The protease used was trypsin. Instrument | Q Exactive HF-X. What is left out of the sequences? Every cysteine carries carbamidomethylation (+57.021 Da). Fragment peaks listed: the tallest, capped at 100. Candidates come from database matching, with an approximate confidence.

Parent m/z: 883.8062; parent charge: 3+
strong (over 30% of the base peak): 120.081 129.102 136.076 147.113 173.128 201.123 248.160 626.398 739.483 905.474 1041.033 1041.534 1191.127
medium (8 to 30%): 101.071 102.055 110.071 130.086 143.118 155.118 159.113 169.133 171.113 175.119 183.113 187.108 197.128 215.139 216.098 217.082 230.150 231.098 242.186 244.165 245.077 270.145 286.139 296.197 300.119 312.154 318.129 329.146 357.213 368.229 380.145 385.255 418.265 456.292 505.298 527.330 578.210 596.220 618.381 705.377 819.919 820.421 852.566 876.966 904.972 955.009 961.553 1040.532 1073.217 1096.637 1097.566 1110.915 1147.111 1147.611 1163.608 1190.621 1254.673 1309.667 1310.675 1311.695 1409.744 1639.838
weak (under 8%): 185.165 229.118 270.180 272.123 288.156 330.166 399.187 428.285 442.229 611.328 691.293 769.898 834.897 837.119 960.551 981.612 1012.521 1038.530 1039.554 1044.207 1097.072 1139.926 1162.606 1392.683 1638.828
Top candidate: FGGVLHLSDLDNDGLDEIIVAAPLR
Match probability: 0.90
Modifications: none | Chemical formula: C118H189N31O38 | Error: +6.0 ppm | Share of listed intensity explained: 22% | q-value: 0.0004 | Precursor neutral mass: 2648.397 Da
Peak annotations: 102.06 -> E immonium, 110.07 -> H immonium, 120.08 -> F immonium, 175.12 -> y1, 270.18 -> GVL internal, 286.14 -> DGL internal, 368.23 -> y3-NH3, 385.26 -> y3, 456.29 -> y4, 527.33 -> y5, 611.33 -> b6, 626.40 -> y6, 739.48 -> y7, 834.90 -> b16^2, 852.57 -> y8, 981.61 -> y9, 1039.55 -> b10, 1096.64 -> y10
Further peaks fit a co-eluting peptide: LSISETYDLKSVLGDVGITEVFSDRADLSGITK, charge 4, m/z 882.96; its peaks: 147.11 -> y1, 201.12 -> b2, 248.16 -> y2, 418.27 -> y4, 505.30 -> y5, 618.38 -> y6, 960.55 -> y9, 1162.61 -> y11, 1309.67 -> y12, 1638.83 -> y15